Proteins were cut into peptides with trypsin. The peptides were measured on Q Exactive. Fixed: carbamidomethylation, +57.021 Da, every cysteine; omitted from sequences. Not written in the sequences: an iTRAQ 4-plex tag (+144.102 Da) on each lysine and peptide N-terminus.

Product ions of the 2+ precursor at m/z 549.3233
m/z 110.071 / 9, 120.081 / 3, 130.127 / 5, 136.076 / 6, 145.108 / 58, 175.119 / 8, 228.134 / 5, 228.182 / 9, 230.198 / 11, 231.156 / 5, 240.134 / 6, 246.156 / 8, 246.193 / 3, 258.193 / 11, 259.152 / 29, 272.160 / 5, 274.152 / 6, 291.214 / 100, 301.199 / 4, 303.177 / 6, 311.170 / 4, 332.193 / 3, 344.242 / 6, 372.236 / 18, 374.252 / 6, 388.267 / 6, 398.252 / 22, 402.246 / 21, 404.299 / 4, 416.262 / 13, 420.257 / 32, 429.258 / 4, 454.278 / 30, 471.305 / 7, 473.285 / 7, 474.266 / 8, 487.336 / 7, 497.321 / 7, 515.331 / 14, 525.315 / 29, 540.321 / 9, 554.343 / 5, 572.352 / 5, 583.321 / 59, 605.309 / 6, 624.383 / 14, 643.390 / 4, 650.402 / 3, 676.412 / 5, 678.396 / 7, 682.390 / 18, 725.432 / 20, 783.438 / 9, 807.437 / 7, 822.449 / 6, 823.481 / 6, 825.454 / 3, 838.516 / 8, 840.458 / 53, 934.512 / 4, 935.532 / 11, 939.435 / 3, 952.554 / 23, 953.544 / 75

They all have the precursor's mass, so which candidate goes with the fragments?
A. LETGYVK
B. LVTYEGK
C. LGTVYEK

The answer is C. Ion types: b and y; matched: 4 for A, 4 for B and 11 for C.

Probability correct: 99%
Fragment matches:
m/z 136.076: imm(Y)
m/z 145.108: intact tag
m/z 230.198: a1
m/z 258.193: b1
m/z 291.214: y1
m/z 388.267: a3
m/z 398.252: b3-H2O
m/z 402.246: y2-H2O
m/z 416.262: b3
m/z 420.257: y2
m/z 487.336: a4
m/z 497.321: b4-H2O
m/z 515.331: b4
m/z 540.321: prec-H2O^2
m/z 583.321: y3
m/z 650.402: a5
m/z 678.396: b5
m/z 682.390: y4
m/z 783.438: y5
m/z 807.437: b6
m/z 822.449: y6-H2O
m/z 840.458: y6